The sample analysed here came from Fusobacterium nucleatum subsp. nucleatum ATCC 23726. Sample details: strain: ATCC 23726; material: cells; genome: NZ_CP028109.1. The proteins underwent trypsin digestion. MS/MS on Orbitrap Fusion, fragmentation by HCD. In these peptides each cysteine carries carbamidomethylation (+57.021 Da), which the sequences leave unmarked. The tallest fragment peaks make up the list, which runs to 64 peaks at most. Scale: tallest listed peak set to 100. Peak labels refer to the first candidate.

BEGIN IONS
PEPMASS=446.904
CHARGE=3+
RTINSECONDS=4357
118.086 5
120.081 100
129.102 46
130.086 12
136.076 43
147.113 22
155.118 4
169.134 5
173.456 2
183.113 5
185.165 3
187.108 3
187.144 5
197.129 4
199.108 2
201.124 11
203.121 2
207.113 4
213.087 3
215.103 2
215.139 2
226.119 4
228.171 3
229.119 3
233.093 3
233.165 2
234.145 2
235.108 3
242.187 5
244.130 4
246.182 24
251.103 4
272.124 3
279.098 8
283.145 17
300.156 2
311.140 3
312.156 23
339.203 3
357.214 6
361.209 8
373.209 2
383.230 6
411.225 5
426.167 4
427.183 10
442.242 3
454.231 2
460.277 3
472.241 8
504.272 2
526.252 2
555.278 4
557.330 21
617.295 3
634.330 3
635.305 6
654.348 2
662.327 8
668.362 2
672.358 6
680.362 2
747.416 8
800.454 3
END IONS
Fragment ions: 147.113 = y1; 246.182 = y2; 361.209 = y3; 460.277 = y4; 557.330 = y5; 672.358 = y6; 800.454 = y7; 311.140 = b2; 426.167 = b3; 129.102 = y1-H2O; 130.086 = y1-NH3; 228.171 = y2-H2O; 654.348 = y6-H2O; 283.145 = a2; 169.134 = internal-PV-CO; 187.108 = internal-VD-CO; 197.129 = internal-PV; 201.124 = internal-DL-CO; 213.087 = internal-DP; 215.103 = internal-VD; 229.119 = internal-DL; 242.187 = internal-LK; 244.130 = internal-KD; 251.103 = internal-YD-CO; 279.098 = internal-YD; 312.156 = internal-DPV; 357.214 = internal-DLK; 411.225 = internal-PVDV; 427.183 = internal-DPVD; 472.241 = internal-DLKD; 120.081 = imm(F); 136.076 = imm(Y)
Ranked matches:
#1 FYDLKDPVDVK - 0.99
Modifications: none | Matched intensity: 79% | Bonds covered: 9 of 10 | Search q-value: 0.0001 | From protein: Formimidoylglutamase (hutG, Q8RFN0) | Position in protein: 82-92 | Stretches of unproven order: F1-Y2